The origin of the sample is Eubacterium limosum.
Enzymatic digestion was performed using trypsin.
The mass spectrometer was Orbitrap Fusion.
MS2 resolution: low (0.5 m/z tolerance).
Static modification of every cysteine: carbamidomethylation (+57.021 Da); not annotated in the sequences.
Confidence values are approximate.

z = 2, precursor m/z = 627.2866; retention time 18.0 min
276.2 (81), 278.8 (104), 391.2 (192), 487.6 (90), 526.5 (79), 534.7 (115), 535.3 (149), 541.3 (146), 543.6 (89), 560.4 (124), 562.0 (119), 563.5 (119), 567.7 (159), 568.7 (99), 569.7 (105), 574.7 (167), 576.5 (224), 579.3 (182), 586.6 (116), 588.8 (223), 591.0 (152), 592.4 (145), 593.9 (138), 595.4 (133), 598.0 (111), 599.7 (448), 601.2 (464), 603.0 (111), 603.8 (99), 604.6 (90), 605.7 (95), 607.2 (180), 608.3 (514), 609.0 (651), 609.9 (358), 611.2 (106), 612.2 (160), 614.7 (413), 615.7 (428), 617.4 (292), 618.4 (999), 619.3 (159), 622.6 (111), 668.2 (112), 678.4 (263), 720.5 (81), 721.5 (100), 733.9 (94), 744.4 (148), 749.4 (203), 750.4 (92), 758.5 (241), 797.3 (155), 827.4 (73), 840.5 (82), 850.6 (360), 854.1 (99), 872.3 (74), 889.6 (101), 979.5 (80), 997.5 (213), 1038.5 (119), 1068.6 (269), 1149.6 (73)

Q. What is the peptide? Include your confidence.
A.
1) NAAM(+15.99)TASSIDEK: almost certain

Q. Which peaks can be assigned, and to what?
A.
* 276.2 = y2
* 391.2 = y3
* 576.5 = b6
* 618.4 = precursor-H2O++
* 678.4 = y6
* 749.4 = y7
* 850.6 = y8
* 979.5 = y9-H2O
* 997.5 = y9
* 1068.6 = y10

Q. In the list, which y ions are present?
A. y2, y3, y6, y7, y8, y9 and y10.